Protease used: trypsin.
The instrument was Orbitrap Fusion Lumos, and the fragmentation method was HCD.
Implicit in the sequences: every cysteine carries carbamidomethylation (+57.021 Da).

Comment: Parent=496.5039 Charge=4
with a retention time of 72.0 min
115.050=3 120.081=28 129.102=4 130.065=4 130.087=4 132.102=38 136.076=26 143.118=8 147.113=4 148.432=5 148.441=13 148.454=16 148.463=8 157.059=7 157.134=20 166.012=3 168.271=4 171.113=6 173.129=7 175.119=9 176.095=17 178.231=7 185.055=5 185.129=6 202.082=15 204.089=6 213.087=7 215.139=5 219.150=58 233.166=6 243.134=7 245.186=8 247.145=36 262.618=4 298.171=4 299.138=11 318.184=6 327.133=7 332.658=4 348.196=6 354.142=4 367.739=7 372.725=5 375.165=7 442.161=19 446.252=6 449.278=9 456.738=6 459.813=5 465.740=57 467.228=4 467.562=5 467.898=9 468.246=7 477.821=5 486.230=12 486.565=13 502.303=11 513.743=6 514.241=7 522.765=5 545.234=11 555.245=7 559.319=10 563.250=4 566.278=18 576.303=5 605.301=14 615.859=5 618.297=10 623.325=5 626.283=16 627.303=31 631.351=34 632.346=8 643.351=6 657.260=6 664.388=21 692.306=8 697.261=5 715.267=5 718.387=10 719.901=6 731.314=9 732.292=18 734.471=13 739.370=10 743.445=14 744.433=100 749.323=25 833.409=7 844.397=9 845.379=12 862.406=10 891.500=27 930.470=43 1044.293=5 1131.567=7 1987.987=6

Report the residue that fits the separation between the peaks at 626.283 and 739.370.
Here the gap is 113.087, a match for leucine or isoleucine (L/I) with its residue mass of 113.084.

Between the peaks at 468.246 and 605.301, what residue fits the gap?
The gap is 137.055, which matches histidine (H), residue mass 137.059.

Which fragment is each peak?
- 147.113: y1 +K
- 468.246: y4 +GTY
- 605.301: y5 +H
- 718.387: y6 +I
- 833.409: y7 +D
- 930.470: y8 +P
- 465.740: y8 2+
- 522.765: y9 2+ +N
- 566.278: y10 2+ +S
- 185.129: b2 +AL
- 348.196: b3 +Y
- 626.283: b5 +YD
- 739.370: b6 +L
- 129.102: y1-H2O
- 130.087: y1-NH3
- 456.738: y8-H2O 2+
- 514.241: y9-NH3 2+
- 157.134: a2
- 299.138: internal-SNP
- 327.133: internal-NPD
- 442.161: internal-YYD
- 555.245: internal-LYYD
- 136.076: imm(Y)

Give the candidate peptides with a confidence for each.
ALYYDLISNPDIHGTYK
Estimated confidence: 99%

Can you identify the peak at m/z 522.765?
m/z 522.765 is assigned as y9 2+, that is, the last 9 residues (NPDIHGTYK), charge 2+.